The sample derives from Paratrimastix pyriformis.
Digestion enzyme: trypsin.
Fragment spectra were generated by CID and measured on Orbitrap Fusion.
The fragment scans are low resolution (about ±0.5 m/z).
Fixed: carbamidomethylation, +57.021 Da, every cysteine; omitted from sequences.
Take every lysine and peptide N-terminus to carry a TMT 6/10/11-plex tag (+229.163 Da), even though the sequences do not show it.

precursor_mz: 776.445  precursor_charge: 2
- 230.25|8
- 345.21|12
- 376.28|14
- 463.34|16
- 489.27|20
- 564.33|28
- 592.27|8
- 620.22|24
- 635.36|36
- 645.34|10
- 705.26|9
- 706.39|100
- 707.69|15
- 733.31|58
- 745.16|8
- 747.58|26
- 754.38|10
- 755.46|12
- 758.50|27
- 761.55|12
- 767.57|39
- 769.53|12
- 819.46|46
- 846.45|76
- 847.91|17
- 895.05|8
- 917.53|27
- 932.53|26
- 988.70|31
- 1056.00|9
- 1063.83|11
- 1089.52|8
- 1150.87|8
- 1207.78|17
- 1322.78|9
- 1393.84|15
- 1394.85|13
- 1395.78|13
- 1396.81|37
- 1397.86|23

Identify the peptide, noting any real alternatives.
DGSMLIAATSK
Estimated probability: 0.99

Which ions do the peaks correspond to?
| m/z | ion |
|---|---|
| 345.21 | b_1 |
| 376.28 | y_1 |
| 463.34 | y_2 |
| 489.27 | b_3 |
| 564.33 | y_3 |
| 592.27 | a_4 |
| 620.22 | b_4 |
| 635.36 | y_4 |
| 706.39 | y_5 |
| 733.31 | b_5 |
| 767.57 | p-H2O++ |
| 819.46 | y_6 |
| 846.45 | b_6 |
| 917.53 | b_7 |
| 932.53 | y_7 |
| 988.70 | b_8 |
| 1063.83 | y_8 |
| 1089.52 | b_9 |
| 1207.78 | y_10 |

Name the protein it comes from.
Target of rapamycin complex subunit LST8 (PAPYR_3252, A0ABQ8UTC4), residues 170 to 180.

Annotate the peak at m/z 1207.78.
mz=1207.78; ion=y_10; description=the last 10 residues (GSMLIAATSK), charge 1+

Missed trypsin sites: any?
No site was missed.